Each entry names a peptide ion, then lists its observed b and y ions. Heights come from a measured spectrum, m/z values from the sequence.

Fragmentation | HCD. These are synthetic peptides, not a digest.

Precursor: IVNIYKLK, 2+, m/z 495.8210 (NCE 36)
147.113	16	y1+
213.160	54	b2+
260.197	37	y2+
327.203	54	b3+
388.292	48	y3+
389.745	4	y6++
439.279	4	y7++
440.287	3	b4+
551.355	76	y4+
664.439	29	y5+
731.445	12	b6+
778.482	100	y6+
877.551	33	y7+

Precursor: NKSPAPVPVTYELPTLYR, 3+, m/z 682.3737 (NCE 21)
175.119	2	y1+
243.145	5	b2+
298.164	17	b6++
325.187	17	y5++
330.177	3	b3+
338.182	3	y2+
347.698	7	b7++
381.729	5	y6++
396.224	18	b8++
445.758	11	b9++
446.250	6	y7++
451.266	1	y3+
496.282	12	b10++
498.267	10	b5+
527.782	6	y8++
552.314	3	y4+
577.814	5	b11++
578.306	9	y9++
642.335	28	b12++
649.367	98	y5+
676.366	100	y11++
694.388	70	b7+
698.877	33	b13++
762.451	28	y6+
774.427	3	y13++
858.472	3	y15++
890.509	12	b9+
891.493	32	y7+
901.988	3	y16++
991.557	6	b10+
1054.557	18	y8+
1154.620	3	b11+
1155.604	22	y9+
1254.673	3	y10+
1283.663	3	b12+
1351.726	9	y11+
1396.747	3	b13+

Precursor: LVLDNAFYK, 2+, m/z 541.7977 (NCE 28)
147.113	2	y1+
213.160	32	b2+
310.176	6	y2+
435.721	3	y7++
457.245	5	y3+
485.256	1	y8++
528.282	2	y4+
642.325	10	y5+
757.352	21	y6+
870.436	100	y7+
969.504	11	y8+

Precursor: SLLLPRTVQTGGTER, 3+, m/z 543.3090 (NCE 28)
175.119	2	y1+
201.123	41	b2+
314.207	25	b3+
427.292	3	b4+
462.231	1	y4+
519.252	4	y5+
552.791	1	y10++
601.318	100	y11++
620.300	5	y6+
657.860	44	y12++
714.402	92	y13++
748.358	2	y7+

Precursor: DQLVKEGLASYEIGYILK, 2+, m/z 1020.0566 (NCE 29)
147.113	29	y1+
244.093	68	b2+
260.197	37	y2+
357.177	100	b3+
373.281	13	y3+
456.245	42	b4+
593.366	19	y5+
667.335	10	b12++
706.450	17	y6+
713.383	23	b6+
752.388	13	b14++
792.438	38	y14++
841.972	35	y15++
883.488	15	b8+
898.514	11	y16++
962.543	32	y17++
998.556	15	y8+
1085.588	23	y9+
1156.625	30	y10+
1326.730	35	y12+
1455.773	12	y13+

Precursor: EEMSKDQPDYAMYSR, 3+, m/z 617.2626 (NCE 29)
175.119	15	y1+
259.092	18	b2+
262.151	12	y2+
278.631	2	y4++
390.133	2	b3+
395.681	2	y6++
425.214	51	y3+
501.721	30	y8++
556.255	100	y4+
627.292	88	y5+
687.311	9	y11++
730.827	26	y12++
790.355	72	y6+
796.348	29	y13++
848.345	8	b7+
860.869	5	y14++
905.382	30	y7+
1002.435	41	y8+
1060.425	7	b9+
1130.494	6	y9+
1245.521	9	y10+

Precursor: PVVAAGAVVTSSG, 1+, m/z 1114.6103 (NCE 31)
197.128	22	b2+
296.197	49	b3+
367.234	35	b4+
438.271	32	b5+
495.293	32	b6+
566.330	100	b7+
665.398	81	b8+
764.466	21	b9+
865.514	9	b10+

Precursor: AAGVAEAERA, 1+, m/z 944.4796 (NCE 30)
200.103	4	b3+
246.156	27	y2+
299.171	12	b4+
370.208	8	b5+
375.199	7	y3+
446.236	35	y4+
499.251	12	b6+
570.288	9	b7+
575.278	4	y5+
646.315	2	y6+
699.331	8	b8+
745.384	2	y7+
802.405	6	y8+
855.432	21	b9+
873.442	100	y9+

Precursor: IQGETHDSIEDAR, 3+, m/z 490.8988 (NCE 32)
175.119	8	y1+
242.150	13	b2+
246.156	100	y2+
361.183	8	y3+
471.717	26	y8++
490.226	12	y4+
491.235	4	b9++
522.241	18	y9++
586.763	3	y10++
603.310	7	y5+
615.273	52	y11++
679.303	6	y12++
690.342	28	y6+
805.369	41	y7+
868.380	1	b8+
942.428	11	y8+
1043.475	5	y9+
1172.518	1	y10+

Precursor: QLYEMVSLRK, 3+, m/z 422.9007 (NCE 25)
147.113	11	y1+
208.653	1	y3++
242.150	6	b2+
252.169	13	y4++
301.703	12	y5++
303.214	3	y2+
367.223	31	y6++
405.213	2	b3+
416.298	12	y3+
431.744	31	y7++
503.330	100	y4+
513.276	90	y8++
534.256	7	b4+
560.795	2	b9++
569.818	7	y9++
602.398	37	y5+
665.296	3	b5+
733.439	26	y6+
862.482	5	y7+

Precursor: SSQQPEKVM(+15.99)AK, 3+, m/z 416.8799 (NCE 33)
147.113	48	y1+
175.071	35	b2+
218.150	21	y2+
296.678	6	y5++
303.130	3	b3+
365.185	44	y3+
409.726	79	y7++
431.188	2	b4+
442.727	2	b8++
464.254	40	y4+
537.784	2	y9++
581.300	9	y10++
592.349	35	y5+
721.391	21	y6+
818.444	100	y7+
946.503	4	y8+